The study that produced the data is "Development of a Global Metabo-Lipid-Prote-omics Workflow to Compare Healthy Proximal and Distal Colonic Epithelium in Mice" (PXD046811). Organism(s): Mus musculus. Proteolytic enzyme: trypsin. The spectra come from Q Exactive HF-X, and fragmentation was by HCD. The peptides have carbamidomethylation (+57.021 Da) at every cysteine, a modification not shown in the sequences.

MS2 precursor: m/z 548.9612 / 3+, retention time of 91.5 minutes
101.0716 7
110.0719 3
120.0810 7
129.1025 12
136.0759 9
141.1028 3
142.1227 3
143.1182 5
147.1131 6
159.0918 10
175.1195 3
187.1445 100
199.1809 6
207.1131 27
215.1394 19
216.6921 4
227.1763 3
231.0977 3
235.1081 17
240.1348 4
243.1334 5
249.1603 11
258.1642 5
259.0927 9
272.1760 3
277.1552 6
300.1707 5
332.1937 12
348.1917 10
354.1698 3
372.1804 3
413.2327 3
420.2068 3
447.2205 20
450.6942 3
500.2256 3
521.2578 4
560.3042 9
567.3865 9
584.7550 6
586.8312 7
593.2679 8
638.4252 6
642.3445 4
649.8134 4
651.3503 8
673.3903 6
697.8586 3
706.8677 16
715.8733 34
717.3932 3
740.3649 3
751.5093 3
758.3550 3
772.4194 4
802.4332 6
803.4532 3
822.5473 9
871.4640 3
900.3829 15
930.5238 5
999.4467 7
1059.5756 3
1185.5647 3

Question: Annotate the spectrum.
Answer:
147.1131 → y1
332.1937 → y3
447.2205 → y4
560.3042 → y5
673.3903 → y6
802.4332 → y7
930.5238 → y8
1059.5756 → y9
586.8312 → y10²⁺
651.3503 → y11²⁺
715.8733 → y12²⁺
772.4194 → y13²⁺
215.1394 → b2
129.1025 → y1-H2O
642.3445 → y11-H2O²⁺
706.8677 → y12-H2O²⁺
187.1445 → a2
199.1809 → internal-LL-CO
227.1763 → internal-LL
231.0977 → internal-EE-CO
243.1334 → internal-IE
259.0927 → internal-EE
372.1804 → internal-IEE
101.0716 → Q immonium

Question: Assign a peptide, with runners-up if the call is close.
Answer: {"TIEELEKELLN[Deamidated]GQK": "99%"}